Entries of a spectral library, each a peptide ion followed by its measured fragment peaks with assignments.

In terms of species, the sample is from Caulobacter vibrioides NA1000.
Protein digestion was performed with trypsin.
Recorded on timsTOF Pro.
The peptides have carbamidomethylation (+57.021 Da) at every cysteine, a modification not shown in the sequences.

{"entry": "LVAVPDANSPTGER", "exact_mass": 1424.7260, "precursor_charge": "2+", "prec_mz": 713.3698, "data": [[213.16, 17.5, "b2"], [216.10, 4.7], [284.19, 73.6, "b3"], [298.14, 6.2], [314.10, 8.9], [355.27, 74.0, "a4"], [383.27, 49.1, "b4"], [384.20, 4.5], [401.21, 4.5], [403.26, 5.0], [504.72, 5.0], [514.72, 10.9], [522.24, 74.8, "y10^2"], [534.72, 6.2], [559.28, 20.0, "y5"], [571.77, 18.0, "y11^2"], [595.34, 5.0, "b6"], [613.77, 5.7], [625.72, 4.7], [633.80, 4.9], [658.29, 4.7], [694.02, 5.0], [704.28, 4.6], [704.83, 4.7], [705.84, 7.4], [705.86, 5.7], [716.68, 6.1], [732.37, 5.1], [760.36, 8.8, "y7"], [768.42, 4.4], [831.39, 11.3, "y8"], [904.46, 4.6], [946.42, 6.2, "y9"], [972.49, 4.7], [1043.48, 74.4, "y10"], [1044.48, 100.0], [1213.58, 5.1, "y12"], [1424.68, 45.0], [2136.14, 16.5], [2138.08, 18.9]]}
Match probability: 99%

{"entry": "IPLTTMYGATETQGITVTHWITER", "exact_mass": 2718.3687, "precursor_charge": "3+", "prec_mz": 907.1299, "data": [[294.18, 8.9], [324.22, 7.2], [324.23, 12.9, "b3"], [395.23, 6.8], [405.21, 15.8, "y3"], [425.27, 8.7, "b4"], [508.31, 12.6, "b5-H2O"], [518.29, 11.8, "y4"], [526.32, 9.6, "b5"], [544.28, 8.2, "internal PLTTM"], [572.30, 9.7], [602.24, 8.9], [621.33, 7.7], [657.36, 10.0, "b6"], [704.37, 19.6, "y5"], [771.91, 7.2], [821.43, 7.4], [822.41, 6.8], [835.40, 6.1], [841.43, 23.8, "y6"], [901.79, 9.2], [922.47, 10.9], [942.48, 23.9, "y7"], [1041.55, 9.1, "y8"], [1050.53, 10.4], [1097.54, 25.1, "y19^2"], [1142.59, 21.4, "y9"], [1199.08, 23.1], [1210.70, 11.2], [1313.71, 13.0], [1771.89, 9.7, "y15"], [1793.89, 9.4], [1899.95, 49.9, "y17"], [2063.02, 86.6, "y18"], [2295.11, 42.8, "y20"], [2396.15, 50.1, "y21"], [2509.23, 24.8, "y22"], [2606.29, 100.0, "y23"], [2701.34, 28.5], [2724.39, 26.4]]}
Match probability: 99%